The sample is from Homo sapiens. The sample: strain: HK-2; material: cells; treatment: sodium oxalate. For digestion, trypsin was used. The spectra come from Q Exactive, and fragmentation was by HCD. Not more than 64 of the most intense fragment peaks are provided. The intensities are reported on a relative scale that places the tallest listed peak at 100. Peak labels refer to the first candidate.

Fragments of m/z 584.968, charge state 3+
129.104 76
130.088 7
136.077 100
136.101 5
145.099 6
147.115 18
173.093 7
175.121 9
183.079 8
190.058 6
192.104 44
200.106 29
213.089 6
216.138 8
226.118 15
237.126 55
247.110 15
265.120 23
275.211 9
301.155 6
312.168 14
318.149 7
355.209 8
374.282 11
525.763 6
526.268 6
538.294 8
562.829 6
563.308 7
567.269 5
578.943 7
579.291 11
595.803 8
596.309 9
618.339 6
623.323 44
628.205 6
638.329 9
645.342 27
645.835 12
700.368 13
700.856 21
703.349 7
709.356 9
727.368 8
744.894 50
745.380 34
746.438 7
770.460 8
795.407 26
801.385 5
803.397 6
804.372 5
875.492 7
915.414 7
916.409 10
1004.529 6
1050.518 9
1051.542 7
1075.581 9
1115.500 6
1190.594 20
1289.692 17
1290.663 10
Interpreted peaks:
imm. Y	136.08
y5	623.32
y5++	312.17
parent-NH3+++	579.29
y9	1050.52
y11++	638.33
y1	175.12
b6	703.35
b8	915.41
y14++	803.40
y4	526.27
y9++	525.76
Candidates, best first:
* FSDKPQPDSKPTYSR (0.65)
* something unlisted (0.35)
Observed mass: 1751.882 Da